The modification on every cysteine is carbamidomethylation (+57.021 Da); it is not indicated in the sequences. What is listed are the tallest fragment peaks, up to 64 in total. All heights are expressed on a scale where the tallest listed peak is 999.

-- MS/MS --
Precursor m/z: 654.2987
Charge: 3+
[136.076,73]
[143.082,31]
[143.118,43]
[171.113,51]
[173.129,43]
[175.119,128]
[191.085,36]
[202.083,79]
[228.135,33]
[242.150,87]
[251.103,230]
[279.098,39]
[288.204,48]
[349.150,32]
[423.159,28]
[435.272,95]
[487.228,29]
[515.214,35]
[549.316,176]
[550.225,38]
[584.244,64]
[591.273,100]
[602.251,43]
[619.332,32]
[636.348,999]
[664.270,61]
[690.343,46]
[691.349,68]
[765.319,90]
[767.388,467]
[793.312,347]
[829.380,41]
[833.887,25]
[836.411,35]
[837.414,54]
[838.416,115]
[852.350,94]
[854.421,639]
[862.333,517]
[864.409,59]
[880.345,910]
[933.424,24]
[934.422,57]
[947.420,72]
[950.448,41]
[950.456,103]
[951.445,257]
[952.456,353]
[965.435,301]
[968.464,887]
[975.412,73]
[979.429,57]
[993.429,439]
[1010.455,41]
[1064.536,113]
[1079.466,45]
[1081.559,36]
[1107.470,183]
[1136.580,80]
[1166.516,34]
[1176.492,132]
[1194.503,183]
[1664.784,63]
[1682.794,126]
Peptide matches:
1. DYDRNESINSMSNFLR	confident, 99%
Precursor mass error: -0.1 ppm
Explained intensity: 80%
Bonds covered: 13 of 15
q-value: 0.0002
Protein match: Protein disulfide-isomerase A5 (LOC113493919, A0A7E5VHF2)
Position in protein: 123-138
Order not fixed by the main ion series: D1-Y2, D3-R4
Assigned peaks: 136.076 [imm(Y)]; 175.119 [y1]; 202.083 [internal-NS]; 228.135 [internal-IN]; 251.103 [a2]; 279.098 [b2]; 288.204 [y2]; 349.150 [internal-SNF]; 435.272 [y3]; 487.228 [internal-RNES]; 549.316 [y4]; 550.225 [b4]; 636.348 [y5]; 664.270 [b5]; 765.319 [a6]; 767.388 [y6]; 793.312 [b6]; 836.411 [y7-H2O]; 852.350 [a7]; 854.421 [y7]; 862.333 [b7-H2O]; 880.345 [b7]; 950.448 [y8-H2O]; 951.445 [y8-NH3]; 965.435 [a8]; 968.464 [y8]; 975.412 [b8-H2O]; 993.429 [b8]; 1107.470 [b9]; 1166.516 [a10]; 1176.492 [b10-H2O]; 1194.503 [b10]; 1664.784 [y14-H2O]; 1682.794 [y14]

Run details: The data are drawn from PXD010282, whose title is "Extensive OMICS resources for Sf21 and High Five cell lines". Organisms in this study: Spodoptera frugiperda and Trichoplusia ni. For digestion, trypsin was used. The peak lists were processed by MaxQuant, which moves fragments of known charge to their 1+ m/z.